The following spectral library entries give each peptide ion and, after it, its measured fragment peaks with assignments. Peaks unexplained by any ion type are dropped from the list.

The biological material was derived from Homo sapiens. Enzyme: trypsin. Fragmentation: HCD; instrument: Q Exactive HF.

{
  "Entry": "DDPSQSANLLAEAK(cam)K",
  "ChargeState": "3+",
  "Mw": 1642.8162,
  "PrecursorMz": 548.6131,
  "peakList": [[129.102, 56, "y1-H2O"], [130.086, 19, "y1-NH3"], [147.112, 27, "y1"], [203.066, 100, "a2"], [231.060, 28, "b2"], [332.229, 16, "y2"], [403.266, 36, "y3"], [532.311, 28, "y4"], [603.345, 98, "y5"], [716.436, 42, "y6"], [943.556, 13, "y8"]]
}
Certainty: probable